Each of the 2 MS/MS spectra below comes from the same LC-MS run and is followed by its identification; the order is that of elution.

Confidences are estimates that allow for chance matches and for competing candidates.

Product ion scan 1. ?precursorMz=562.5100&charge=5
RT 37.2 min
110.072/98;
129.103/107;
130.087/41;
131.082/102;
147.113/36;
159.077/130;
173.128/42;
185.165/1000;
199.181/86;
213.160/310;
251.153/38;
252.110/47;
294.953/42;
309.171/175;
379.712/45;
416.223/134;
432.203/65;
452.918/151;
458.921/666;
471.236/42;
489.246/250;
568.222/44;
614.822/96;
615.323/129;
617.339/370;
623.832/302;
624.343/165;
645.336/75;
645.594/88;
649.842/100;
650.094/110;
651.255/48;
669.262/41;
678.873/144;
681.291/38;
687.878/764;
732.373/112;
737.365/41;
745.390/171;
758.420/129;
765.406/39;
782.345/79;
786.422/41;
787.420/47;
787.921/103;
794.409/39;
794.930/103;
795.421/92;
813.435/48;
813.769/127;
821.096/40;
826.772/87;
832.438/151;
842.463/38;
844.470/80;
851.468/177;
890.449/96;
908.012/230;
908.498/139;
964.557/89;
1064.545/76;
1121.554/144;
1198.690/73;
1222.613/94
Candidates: {"IVTGGSDNHLILVDLRSKGTDGGRAEK": "90%"}
Assignments: a2 (185.165), y13(2+) (687.878), y13(3+) (458.921), y6 (617.339), b2 (213.160), b10-17(2+) (489.246), y17(2+) (908.012), y16(2+) (851.468), y6(2+) (309.171), y14(2+) (745.390), y24(3+) (832.438), y13-18(2+) (678.873), TG internal (159.077), y23(3+)+i (813.769), y7 (732.373), y1-18 (129.103), y15(2+) (794.930), TG-28 internal (131.082), Imm-H (110.072), y9 (890.449), y18(2+) (964.557), b9-18(2+) (432.203), y23(3+) (813.435), NH internal (252.110), y1-17 (130.087), y15-17(2+) (786.422), y21(3+) (765.406), y16-18(2+) (842.463), HL internal (251.153), y1 (147.113)

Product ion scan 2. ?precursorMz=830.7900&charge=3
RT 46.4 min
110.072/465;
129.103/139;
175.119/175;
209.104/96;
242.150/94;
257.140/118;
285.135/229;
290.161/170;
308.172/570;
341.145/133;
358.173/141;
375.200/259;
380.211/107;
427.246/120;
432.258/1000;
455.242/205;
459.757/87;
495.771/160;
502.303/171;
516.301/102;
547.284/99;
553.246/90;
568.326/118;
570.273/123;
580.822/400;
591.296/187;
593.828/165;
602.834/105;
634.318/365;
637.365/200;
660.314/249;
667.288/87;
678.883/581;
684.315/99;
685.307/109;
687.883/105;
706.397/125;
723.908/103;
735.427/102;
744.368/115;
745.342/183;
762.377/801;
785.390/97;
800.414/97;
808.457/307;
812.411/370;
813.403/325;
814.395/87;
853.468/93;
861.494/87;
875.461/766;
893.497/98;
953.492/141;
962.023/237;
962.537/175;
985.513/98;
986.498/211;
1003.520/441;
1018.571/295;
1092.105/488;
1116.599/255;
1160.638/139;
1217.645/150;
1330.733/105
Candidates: {"VAHFIHRGIELTLQIQSDTGVR": "99%"}
Assignments: y4 (432.258), y7 (762.377), y8 (875.461), b12-18(2+) (678.883), b3 (308.172), y19(2+) (1092.105), Imm-H (110.072), y9 (1003.520), b10(2+) (580.822), y6 (634.318), b14(2+) (808.457), y18(2+) (1018.571), y10 (1116.599), y17(2+) (962.023), HF internal (285.135), y9-17 (986.498), b4 (455.242), b11(2+) (637.365), y7-17 (745.342), y1 (175.119), b3-18 (290.161), y11 (1217.645), b10 (1160.638), a4 (427.246), b5 (568.326), HF-28 internal (257.140), y7-18 (744.368), y12 (1330.733), b12(2+) (687.883), b9(2+) (516.301), b13-18(2+) (735.427), y5 (547.284), y16(2+) (893.497), y9-18 (985.513), AH internal (209.104), LQ internal (242.150), b7 (861.494), b8(2+) (459.757)

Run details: The sample was obtained from Homo sapiens. Protease: trypsin. The fragments were produced by HCD.